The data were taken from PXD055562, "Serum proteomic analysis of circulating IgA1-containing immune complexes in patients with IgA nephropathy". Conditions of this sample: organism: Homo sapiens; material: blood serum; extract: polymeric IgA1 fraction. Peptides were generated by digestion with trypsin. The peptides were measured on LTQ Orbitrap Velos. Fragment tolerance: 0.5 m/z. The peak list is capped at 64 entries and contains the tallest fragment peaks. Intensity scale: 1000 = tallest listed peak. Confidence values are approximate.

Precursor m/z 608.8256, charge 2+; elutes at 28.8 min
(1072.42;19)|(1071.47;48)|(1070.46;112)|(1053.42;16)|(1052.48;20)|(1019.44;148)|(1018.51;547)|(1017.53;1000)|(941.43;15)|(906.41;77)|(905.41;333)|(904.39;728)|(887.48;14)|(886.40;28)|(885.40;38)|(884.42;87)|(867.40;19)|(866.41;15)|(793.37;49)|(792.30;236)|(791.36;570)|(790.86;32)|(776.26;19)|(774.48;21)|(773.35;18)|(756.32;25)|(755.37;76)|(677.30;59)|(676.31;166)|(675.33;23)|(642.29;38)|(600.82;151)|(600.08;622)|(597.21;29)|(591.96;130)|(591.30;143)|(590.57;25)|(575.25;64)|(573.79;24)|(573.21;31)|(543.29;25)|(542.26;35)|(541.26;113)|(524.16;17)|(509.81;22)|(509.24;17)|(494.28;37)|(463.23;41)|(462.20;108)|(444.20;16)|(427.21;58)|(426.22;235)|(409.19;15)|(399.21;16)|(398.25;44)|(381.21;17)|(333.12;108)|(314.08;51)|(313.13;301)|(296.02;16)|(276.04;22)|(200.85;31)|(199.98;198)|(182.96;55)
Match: AQLLDTLEGEK (0.99)
Calculated monoisotopic mass: 1215.6347 Da | Error: +1.6 ppm | Share of listed intensity explained: 83% | Bond coverage: 10 of 10 | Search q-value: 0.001 | Cleavage: one end was not made by the enzyme
Assigned peaks:
ion	m/z
b2-NH3+	182.96
b2+	199.98
y2+	276.04
b3+	313.13
y3+	333.12
a4+	398.25
b4-NH3+	409.19
b4+	426.22
b4+ isotope	427.21
y4+	462.20
y4+ isotope	463.23
b5+	541.26
b5+ isotope	542.26
y10++	573.21
y5+	575.25
parent-H2O++	600.08
b6+	642.29
y6+	676.31
y6+ isotope	677.30
b7+	755.37
b7+ isotope	756.32
y7-H2O+	773.35
y7+	791.36
y7+ isotope	792.30
b8-H2O+	866.41
b8+	884.42
b8+ isotope	885.40
y8+	904.39
y8+ isotope	905.41
b9+	941.43
y9+	1017.53
y9+ isotope	1018.51
b10-H2O+	1052.48
b10+	1070.46
b10+ isotope	1071.47